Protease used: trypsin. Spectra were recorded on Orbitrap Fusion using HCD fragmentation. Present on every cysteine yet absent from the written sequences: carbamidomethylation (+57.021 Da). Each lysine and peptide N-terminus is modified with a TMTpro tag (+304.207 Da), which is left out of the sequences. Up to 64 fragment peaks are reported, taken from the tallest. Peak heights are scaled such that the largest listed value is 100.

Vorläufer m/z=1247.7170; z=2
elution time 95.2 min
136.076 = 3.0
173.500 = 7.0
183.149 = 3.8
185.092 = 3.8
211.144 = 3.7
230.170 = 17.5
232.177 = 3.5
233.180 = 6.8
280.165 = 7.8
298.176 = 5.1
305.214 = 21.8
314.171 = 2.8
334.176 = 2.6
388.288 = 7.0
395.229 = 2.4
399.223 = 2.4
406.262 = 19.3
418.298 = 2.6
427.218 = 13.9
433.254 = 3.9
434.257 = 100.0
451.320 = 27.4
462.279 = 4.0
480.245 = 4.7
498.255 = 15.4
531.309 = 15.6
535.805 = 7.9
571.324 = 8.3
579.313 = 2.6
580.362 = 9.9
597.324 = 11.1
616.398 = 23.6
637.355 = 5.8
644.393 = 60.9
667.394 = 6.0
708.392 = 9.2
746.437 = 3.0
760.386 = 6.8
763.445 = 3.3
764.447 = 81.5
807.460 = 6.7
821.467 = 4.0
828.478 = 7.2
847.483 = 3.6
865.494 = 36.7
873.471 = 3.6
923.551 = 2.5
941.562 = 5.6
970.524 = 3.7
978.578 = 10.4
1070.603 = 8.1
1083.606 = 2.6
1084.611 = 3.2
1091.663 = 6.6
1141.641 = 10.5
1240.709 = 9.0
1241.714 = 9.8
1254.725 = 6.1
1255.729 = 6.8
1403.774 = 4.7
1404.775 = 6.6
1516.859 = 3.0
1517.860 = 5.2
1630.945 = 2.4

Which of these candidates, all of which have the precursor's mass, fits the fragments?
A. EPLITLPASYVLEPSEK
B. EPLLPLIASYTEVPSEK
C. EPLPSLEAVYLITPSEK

(C)

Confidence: 99%
Labelled peaks:
- immonium Y, 136.08
- internal PL-CO, 183.15
- internal PS, 185.09
- internal PL, 211.14
- internal LPS-H2O, 280.17
- internal LPS, 298.18
- intact tag, 305.21
- internal LEA, 314.17
- internal AVY, 334.18
- internal PLPS, 395.23
- internal ITPS, 399.22
- a(1), 406.26
- internal PSLE, 427.22
- b(1), 434.26
- y(1), 451.32
- internal PSLEA, 498.26
- b(2), 531.31
- y(2), 580.36
- internal PSLEAV, 597.32
- a(3), 616.40
- internal PLPSLE, 637.36
- b(3), 644.39
- y(3), 667.39
- y(4)-H2O, 746.44
- y(4), 764.45
- b(5), 828.48
- y(5)-H2O, 847.48
- y(5), 865.49
- b(6)-H2O, 923.55
- b(6), 941.56
- y(6), 978.58
- b(7), 1070.60
- y(7), 1091.66
- b(8), 1141.64
- b(9), 1240.71
- b(9) M+1, 1241.71
- y(8), 1254.73
- y(8) M+1, 1255.73
- b(10), 1403.77
- b(10) M+1, 1404.78
- b(11), 1516.86
- b(11) M+1, 1517.86